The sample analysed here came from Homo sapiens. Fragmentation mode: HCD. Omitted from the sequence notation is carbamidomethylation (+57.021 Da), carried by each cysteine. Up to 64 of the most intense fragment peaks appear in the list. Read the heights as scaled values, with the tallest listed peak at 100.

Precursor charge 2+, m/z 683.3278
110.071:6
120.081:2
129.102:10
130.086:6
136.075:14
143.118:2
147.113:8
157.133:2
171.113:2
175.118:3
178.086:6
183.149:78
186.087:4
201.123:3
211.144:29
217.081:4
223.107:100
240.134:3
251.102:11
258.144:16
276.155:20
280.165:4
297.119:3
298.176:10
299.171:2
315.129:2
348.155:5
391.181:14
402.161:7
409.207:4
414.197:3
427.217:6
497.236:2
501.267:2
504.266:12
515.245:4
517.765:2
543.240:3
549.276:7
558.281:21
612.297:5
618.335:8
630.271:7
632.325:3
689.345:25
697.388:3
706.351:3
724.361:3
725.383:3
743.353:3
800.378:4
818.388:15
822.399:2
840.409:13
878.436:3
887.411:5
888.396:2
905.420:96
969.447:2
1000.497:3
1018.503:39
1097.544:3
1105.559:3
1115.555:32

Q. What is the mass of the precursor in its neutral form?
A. With 1.00728 as the proton mass, (m/z − 1.00728) × 2 = 1364.641 Da.

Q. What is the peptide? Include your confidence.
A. SYPLSEGQLDQ[Deamidated]K [confident]

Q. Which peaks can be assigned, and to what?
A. a2 = 223.107, y8 = 905.420, PL-CO internal = 183.149, y9 = 1018.503, y10 = 1115.555, PL internal = 211.144, y6 = 689.345, y10^2+ = 558.281, y2 = 276.155, y2-H2O = 258.144, y7 = 818.388, Y immonium = 136.075, y3 = 391.181, y4 = 504.266, b2 = 251.102, y1-H2O = 129.102, PLS internal = 298.176, y1 = 147.113, y10-H2O^2+ = 549.276, SEGQ internal = 402.161, PLSE internal = 427.217, y1-NH3 = 130.086, b3 = 348.155, y8-H2O = 887.411, PLSEGQ internal = 612.297, SE internal = 217.081, PLS-H2O internal = 280.165, GQ internal = 186.087, y7-H2O = 800.378, GQLD internal = 414.197, y9-H2O = 1000.497, y10-H2O = 1097.544, LS internal = 201.123, y5 = 632.325, EGQ-H2O internal = 297.119, EGQ internal = 315.129, y8-NH3 = 888.396, GQL internal = 299.171